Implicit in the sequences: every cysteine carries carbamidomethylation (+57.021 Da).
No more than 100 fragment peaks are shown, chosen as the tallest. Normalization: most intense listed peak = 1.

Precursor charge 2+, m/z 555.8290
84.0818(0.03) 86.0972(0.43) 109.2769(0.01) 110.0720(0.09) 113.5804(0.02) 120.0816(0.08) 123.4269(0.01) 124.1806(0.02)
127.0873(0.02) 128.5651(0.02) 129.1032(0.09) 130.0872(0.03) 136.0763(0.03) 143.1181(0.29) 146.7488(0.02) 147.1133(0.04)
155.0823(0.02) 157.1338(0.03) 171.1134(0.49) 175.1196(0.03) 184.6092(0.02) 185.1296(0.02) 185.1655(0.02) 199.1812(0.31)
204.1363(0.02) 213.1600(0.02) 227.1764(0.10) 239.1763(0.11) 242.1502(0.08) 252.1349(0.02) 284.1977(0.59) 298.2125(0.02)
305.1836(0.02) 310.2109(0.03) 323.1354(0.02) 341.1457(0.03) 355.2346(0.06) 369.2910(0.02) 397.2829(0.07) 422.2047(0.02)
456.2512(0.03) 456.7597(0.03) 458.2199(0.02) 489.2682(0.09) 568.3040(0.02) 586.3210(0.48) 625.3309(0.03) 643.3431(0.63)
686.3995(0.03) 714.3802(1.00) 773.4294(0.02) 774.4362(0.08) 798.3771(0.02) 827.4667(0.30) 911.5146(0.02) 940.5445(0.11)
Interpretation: AVLIAGPPSTGK
Certainty: 99%
Monoisotopic mass: 1109.6445 Da
Mass error: -0.9 ppm
Intensity explained: 87%
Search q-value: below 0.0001
Protein match: RuvB-like helicase (BJF96_g226, A0A2J8ELZ5)
Protein's organism: Verticillium dahliae
Order taken from the database: A1-V2, P8-S9
Peak assignments: immonium K-NH3 = 84.0818, immonium L/I = 86.0972, int GP-CO = 127.0873, y1-H2O = 129.1032, y1-NH3 = 130.0872, a2 = 143.1181, y1 = 147.1133, int GP = 155.0823, int IA-CO = 157.1338, b2 = 171.1134, int IA = 185.1296, int VL-CO = 185.1655, int LI-CO = 199.1812, y2 = 204.1363, int VL = 213.1600, int LI = 227.1764, int IAG = 242.1502, int GPP = 252.1349, b3 = 284.1977, int LIA = 298.2125, y3 = 305.1836, int LIAG = 355.2346, b4 = 397.2829, y5 = 489.2682, y6 = 586.3210, y7-H2O = 625.3309, y7 = 643.3431, y8 = 714.3802, y9 = 827.4667, y10 = 940.5445

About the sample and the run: Material from Verticillium dahliae JR2 was analysed. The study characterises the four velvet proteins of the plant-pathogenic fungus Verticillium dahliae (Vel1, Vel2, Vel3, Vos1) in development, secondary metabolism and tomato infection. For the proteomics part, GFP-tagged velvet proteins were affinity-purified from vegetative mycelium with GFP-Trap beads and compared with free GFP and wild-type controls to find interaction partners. Sample conditions: strain: JR2; material: mycelium; medium: potato dextrose medium; time: 72 h growth; extract: GFP-Trap affinity pull-down. The sample was digested using trypsin. Run on Q Exactive HF. Multiply charged fragments may be listed at their singly charged m/z, since the data were charge-deconvoluted.